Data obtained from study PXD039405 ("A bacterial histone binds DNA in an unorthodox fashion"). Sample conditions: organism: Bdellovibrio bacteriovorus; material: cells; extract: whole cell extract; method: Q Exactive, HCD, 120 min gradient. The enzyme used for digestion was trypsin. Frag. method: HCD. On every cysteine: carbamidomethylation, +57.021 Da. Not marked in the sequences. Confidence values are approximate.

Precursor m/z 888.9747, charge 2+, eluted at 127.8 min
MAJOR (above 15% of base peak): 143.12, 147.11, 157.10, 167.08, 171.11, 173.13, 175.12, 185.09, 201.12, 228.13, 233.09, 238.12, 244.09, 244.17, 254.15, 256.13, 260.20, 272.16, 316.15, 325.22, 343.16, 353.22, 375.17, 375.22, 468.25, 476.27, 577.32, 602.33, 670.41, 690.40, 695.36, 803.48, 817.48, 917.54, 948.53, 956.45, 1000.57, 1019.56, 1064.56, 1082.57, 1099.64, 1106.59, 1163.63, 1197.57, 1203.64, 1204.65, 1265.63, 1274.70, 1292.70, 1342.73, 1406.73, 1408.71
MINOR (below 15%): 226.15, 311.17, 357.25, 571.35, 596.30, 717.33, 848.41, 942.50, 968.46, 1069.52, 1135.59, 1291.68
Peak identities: {"147.11": "y1 +K", "260.20": "y2 +I", "375.22": "y3 +D", "476.27": "y4 +T", "577.32": "y5 +T", "690.40": "y6 +I", "803.48": "y7 +L", "917.54": "y8 +N", "1064.56": "y9 +M(+15.99)", "1163.63": "y10 +V", "1291.68": "y11 +Q", "171.11": "b2 +GL", "272.16": "b3 +T", "1000.57": "y9-64", "1099.64": "y10-64", "1342.73": "y12-64", "254.15": "b3-18", "353.22": "b4-18", "468.25": "b5-18", "596.30": "b6-18", "956.45": "b9-18", "143.12": "a2", "244.17": "a3", "173.13": "TV-28 internal", "201.12": "TV internal", "228.13": "QV internal", "244.09": "DQ internal", "316.15": "TVD internal", "343.16": "VDQ internal", "375.17": "QVM(+15.99) internal"}
Peptide matches:
1. GLTVDQVM(+15.99)NLITTDIK: firm, 99%
Chemical formula: C76H133N19O27S | Calculated monoisotopic mass: 1775.9339 Da | From protein: Threonine--tRNA ligase (thrS, Q6MML0) | Residues: 626-641 | Organism: Bdellovibrio bacteriovorus | Measured neutral mass: 1775.935 Da | Residues the ladder does not order: G1-L2, V4-D5